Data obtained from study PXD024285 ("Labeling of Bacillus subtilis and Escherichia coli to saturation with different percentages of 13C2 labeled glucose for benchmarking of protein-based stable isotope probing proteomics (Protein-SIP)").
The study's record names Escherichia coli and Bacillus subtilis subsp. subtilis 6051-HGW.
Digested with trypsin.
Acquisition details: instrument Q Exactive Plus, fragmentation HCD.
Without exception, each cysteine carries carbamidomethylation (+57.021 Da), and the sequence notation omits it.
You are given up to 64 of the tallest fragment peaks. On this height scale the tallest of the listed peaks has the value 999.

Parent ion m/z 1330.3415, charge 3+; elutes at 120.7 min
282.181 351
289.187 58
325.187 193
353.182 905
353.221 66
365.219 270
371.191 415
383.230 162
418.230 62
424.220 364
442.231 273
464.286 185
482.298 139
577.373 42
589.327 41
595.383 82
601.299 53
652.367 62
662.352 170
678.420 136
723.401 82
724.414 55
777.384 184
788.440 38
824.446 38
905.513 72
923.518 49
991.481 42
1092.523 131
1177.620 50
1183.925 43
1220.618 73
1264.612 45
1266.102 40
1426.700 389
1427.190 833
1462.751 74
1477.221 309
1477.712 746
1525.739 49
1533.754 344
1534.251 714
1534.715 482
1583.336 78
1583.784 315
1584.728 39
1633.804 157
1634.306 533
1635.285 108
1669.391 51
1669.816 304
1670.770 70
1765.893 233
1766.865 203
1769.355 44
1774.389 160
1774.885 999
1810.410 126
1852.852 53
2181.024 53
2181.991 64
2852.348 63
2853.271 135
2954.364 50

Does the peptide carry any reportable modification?
None.

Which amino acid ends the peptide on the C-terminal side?
K, that is, lysine.

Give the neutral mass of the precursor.
3988.003 Da, which is the difference m/z − 1.00728 multiplied by 3.

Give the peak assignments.
y_3 289.19, y_4 418.23, y_6 662.35, y_7 777.38, y_9 991.48, y_10 1092.52, y_11 1220.62, y_13 1462.75, y_17 1852.85, y_20 2181.02, y_23++ 1264.61, y_26 2852.35, y_26++ 1426.70, y_27++ 1477.22, y_28++ 1533.75, y_30++ 1633.80, y_33++ 1774.39, b_3 371.19, b_4 442.23, b_6 652.37, b_7 723.40, b_8 824.45, b_9 923.52, y_33-NH3++ 1765.89, b_3-H2O 353.18, b_4-H2O 424.22, b_9-H2O 905.51, internal LAP 282.18, internal PNL 325.19, internal APLA 353.22, internal PLAT 383.23, internal PLATV 482.30, internal PLATVI 595.38, internal PNLFE 601.30, y_26++ iso1 1427.19, y_27++ iso1 1477.71, y_28++ iso1 1534.25, y_30++ iso1 1634.31

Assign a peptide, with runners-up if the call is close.
EQLAPLATVITPNLFEASQLSGMDELKTVDDMIEAAK
How sure: very high, 99%

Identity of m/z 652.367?
m/z: 652.367 | Ion: b_6 | Description: the first 6 residues (EQLAPL), charge 1+